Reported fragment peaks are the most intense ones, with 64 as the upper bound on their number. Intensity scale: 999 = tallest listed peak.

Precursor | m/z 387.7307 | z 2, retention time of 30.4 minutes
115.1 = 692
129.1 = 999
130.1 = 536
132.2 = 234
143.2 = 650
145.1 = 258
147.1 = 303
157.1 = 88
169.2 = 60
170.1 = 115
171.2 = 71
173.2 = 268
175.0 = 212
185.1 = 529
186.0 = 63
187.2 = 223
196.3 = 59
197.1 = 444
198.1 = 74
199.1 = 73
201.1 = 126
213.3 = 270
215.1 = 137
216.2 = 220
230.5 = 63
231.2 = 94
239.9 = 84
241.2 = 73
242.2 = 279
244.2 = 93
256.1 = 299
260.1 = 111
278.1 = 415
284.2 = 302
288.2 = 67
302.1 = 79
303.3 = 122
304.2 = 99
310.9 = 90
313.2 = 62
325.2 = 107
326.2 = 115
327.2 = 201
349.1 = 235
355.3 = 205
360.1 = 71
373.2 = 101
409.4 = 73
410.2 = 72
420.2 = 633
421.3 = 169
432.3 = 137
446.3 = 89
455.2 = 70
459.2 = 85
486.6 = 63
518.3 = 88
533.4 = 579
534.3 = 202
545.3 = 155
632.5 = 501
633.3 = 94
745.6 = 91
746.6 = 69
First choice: AAVLAAMK (0.99)
Mods: none; Molecular formula: C34H63N9O9S; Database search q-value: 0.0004; Protein match: DUF2059 domain-containing protein (KEC54_11435, A0A2N9ATA8); Protein's organism: Methylorubrum extorquens; Stretches of unproven order: none
Explained peaks:
y1-H2O 129.1
a2 115.1
b2 143.2
y4 420.2
y5 533.4
y6 632.5
y2 278.1
y1 147.1
b3 242.2
y3 349.1
b4 355.3
y5 iso1 534.3
y4 iso1 421.3
y6 iso1 633.3

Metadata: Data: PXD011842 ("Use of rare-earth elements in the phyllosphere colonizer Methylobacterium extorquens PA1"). Organism of origin: Methylorubrum extorquens PA1. Proteolysis was carried out with trypsin. Mass spectrometer: Orbitrap Fusion. Fragmentation method: HCD. Fragment m/z values are accurate only to about 0.5.